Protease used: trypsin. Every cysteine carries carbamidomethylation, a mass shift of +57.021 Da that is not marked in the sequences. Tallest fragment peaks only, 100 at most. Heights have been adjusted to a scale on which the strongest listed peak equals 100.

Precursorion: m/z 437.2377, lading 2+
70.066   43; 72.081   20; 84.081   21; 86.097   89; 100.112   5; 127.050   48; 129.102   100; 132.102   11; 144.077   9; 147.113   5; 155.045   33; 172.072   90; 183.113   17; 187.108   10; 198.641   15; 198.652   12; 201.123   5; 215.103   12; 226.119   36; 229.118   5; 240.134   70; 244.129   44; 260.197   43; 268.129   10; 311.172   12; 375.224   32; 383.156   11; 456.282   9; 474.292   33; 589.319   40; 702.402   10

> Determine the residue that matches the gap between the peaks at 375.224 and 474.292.
Observed difference: 99.068. Matching residue: valine (V). Residue mass: 99.068.

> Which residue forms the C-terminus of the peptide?
Residue: leucine or isoleucine (L/I).

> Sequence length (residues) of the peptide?
Its length is 8 residues.

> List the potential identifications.
GNLDVDKL
Probability correct: 99%

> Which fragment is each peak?
y1 132.102, y2 260.197, y3 375.224, y4 474.292, y5 589.319, y6 702.402, b2 172.072, y4-H2O 456.282, b2-NH3 155.045, b3-NH3 268.129, b4-NH3 383.156, a2 144.077, int. DV-CO 187.108, int. LD-CO 201.123, int. DV 215.103, int. LD 229.118, int. DK 244.129, V immonium 72.081, K-NH3 immonium 84.081, L/I immonium 86.097

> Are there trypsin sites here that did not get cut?
The peptide has 1, after K7.